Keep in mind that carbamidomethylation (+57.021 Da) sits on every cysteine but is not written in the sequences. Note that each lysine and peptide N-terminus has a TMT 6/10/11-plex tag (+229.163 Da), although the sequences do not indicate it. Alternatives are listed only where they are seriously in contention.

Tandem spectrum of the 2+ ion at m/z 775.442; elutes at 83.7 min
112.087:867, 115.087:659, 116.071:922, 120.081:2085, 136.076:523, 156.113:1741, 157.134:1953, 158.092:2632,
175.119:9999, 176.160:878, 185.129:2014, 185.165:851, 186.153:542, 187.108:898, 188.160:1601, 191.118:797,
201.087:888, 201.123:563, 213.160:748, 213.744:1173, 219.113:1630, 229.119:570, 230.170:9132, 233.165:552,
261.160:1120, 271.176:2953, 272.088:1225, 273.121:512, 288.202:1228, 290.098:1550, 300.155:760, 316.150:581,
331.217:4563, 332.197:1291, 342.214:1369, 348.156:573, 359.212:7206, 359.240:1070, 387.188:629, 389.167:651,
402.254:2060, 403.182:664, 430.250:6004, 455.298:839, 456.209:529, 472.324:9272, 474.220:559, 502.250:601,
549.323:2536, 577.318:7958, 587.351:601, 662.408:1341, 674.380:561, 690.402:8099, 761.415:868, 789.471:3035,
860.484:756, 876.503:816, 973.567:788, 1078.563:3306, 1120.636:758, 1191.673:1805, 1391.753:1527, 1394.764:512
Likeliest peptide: EAFLVSSDLALR, 99%
Modified residues: only the fixed ones
Calculated monoisotopic mass: 1548.8714 Da
Intensity explained: 89%
Bond coverage: 11 of 11
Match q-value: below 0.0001
Protein: Origin recognition complex subunit 2 (Orc2, Q24168)
Taxon: Drosophila melanogaster
Neutral mass: 1548.869 Da
Order taken from the database: none
Explained peaks:
112.087 R-NH3 immonium
120.081 F immonium
157.134 int LA-CO
158.092 y1-NH3
175.119 y1
185.129 int LA
185.165 int LV-CO
187.108 int VS
191.118 int AF-CO
201.123 int DL-CO
213.160 int LV
219.113 int AF
229.119 int DL
230.170 cleaved tag
233.165 int FL-CO
261.160 int FL
271.176 y2-NH3
272.088 int SSD-H2O
288.202 y2
290.098 int SSD
300.155 int DLA
316.150 int SDL
331.217 a1
332.197 int AFL
342.214 y3-NH3
359.212 b1
359.240 y3
387.188 int SDLA
389.167 int VSSD
402.254 a2
403.182 int SSDL
430.250 b2
455.298 y4-NH3
472.324 y4
549.323 a3
577.318 b3
587.351 y5
662.408 a4
674.380 y6
690.402 b4
761.415 y7
789.471 b5
860.484 y8
876.503 b6
973.567 y9
1078.563 b8
1120.636 y10
1191.673 y11

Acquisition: The sample under study is from Drosophila melanogaster. Conditions of this sample: material: whole embryos; time: 3-5 h after egg laying (post-MZT); extract: iPOND streptavidin pull-down of EdU-labelled nascent chromatin; multiplexed conditions: EdU pulse and thymidine chase replicates. For digestion, trypsin was used. Fragmentation method: HCD.